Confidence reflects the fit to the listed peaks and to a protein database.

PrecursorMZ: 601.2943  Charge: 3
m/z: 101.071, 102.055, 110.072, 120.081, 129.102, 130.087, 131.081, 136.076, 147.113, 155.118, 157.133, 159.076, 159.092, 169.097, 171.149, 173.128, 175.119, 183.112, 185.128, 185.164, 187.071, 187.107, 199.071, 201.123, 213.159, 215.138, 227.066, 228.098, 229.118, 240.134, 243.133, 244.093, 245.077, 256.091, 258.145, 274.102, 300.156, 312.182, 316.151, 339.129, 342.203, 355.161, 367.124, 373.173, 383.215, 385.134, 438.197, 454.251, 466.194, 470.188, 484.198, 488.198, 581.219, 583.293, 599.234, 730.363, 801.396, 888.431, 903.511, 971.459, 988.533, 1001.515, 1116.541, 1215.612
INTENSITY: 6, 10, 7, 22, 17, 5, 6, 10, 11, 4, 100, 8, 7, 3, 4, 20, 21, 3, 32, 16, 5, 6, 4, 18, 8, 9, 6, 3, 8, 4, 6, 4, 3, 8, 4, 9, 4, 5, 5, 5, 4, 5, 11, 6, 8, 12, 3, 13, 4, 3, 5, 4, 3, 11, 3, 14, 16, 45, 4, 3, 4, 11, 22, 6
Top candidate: ALEDGTVDISAFEAAHR
Posterior probability: 99%
Mass error: -1.8 ppm; Matched intensity: 71%; Bonds covered: 12 of 16; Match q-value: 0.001; Protein match: Aspartate/glutamate/uridylate kinase domain-containing protein (PCOR1329_LOCUS81151, A0ABN9XZ68); Measured neutral mass: 1800.861 Da
Identified fragments:
* 102.055 = immonium E
* 110.072 = immonium H
* 120.081 = immonium F
* 131.081 = internal GT-28
* 157.133 = a(2)
* 159.076 = internal GT
* 173.128 = internal TV-28
* 175.119 = y(1)
* 183.112 = internal TV-18
* 185.128 = b(2)
* 201.123 = internal TV
* 215.138 = internal LE-28
* 227.066 = internal ED-18
* 229.118 = internal DI
* 240.134 = internal GTV-18
* 243.133 = internal LE
* 245.077 = internal ED
* 256.091 = internal DGT-18
* 258.145 = internal GTV
* 274.102 = internal DGT
* 312.182 = y(2)
* 316.151 = internal TVD
* 373.173 = internal DGTV
* 383.215 = y(3)
* 454.251 = y(4)
* 583.293 = y(5)
* 730.363 = y(6)
* 801.396 = y(7)
* 888.431 = y(8)
* 1001.515 = y(9)
* 1116.541 = y(10)
* 1215.612 = y(11)

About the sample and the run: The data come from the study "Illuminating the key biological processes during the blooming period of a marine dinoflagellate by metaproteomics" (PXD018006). The sample material stems from Prorocentrum donghaiense. Sample details: material: cells (field phytoplankton); setting: coastal sea, dinoflagellate bloom area; extract: tryptic peptides, high-pH reversed-phase fraction. For digestion, trypsin was used. Spectra were recorded on Q Exactive HF using HCD fragmentation.